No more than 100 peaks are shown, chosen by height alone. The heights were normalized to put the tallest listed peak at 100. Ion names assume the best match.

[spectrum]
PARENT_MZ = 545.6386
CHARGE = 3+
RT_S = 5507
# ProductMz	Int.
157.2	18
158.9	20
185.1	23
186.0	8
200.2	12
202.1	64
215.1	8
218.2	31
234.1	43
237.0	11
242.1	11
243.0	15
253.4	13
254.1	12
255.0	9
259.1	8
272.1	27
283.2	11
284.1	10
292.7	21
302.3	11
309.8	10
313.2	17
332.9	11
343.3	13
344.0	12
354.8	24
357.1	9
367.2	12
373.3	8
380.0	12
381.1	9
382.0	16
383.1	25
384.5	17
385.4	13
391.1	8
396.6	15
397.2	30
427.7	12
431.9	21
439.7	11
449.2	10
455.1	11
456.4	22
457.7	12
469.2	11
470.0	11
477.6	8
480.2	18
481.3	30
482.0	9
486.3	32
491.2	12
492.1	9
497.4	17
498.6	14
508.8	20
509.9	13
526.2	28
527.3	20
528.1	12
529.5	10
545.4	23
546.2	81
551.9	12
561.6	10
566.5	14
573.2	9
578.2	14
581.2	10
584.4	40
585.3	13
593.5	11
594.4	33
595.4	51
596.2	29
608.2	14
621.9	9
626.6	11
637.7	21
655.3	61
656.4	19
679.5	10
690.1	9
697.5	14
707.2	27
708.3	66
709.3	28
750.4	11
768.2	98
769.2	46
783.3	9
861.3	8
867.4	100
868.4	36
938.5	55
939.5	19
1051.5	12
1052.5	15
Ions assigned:
234.1  y2+
254.1  b3-H2O+
272.1  b3+
397.2  y3+
470.0  y8++
526.2  y4+
584.4  b6+
585.3  b6+ isotope
655.3  y5+
656.4  y5+ isotope
697.5  b7+
750.4  y6-H2O+ or b8-H2O+
768.2  y6+
769.2  y6+ isotope
867.4  y7+
868.4  y7+ isotope
938.5  y8+
939.5  y8+ isotope
1051.5  y9+
Plausible peptides: {"ASLALQLAVLEEYSK": "99%"}
Mods: none; Monoisotopic mass: 1633.8927 Da; Intensity explained: 33%; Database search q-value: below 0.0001; Protein: Peptidase, M20/M25/M40 family (HMPREF0389_00450, D6GS93); Location: 135-149; Organism: Filifactor alocis; Neutral mass: 1633.894 Da

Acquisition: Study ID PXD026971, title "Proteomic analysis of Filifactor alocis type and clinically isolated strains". Sample organism: Filifactor alocis. Sample details: material: cells; medium: fastidious anaerobe agar; time: 3 days; extract: tryptic digest (PreOmics iST). Enzyme: trypsin. The fragmentation method was HCD, and the measurements were made on Orbitrap Fusion. MS2 resolution: low (0.5 m/z tolerance).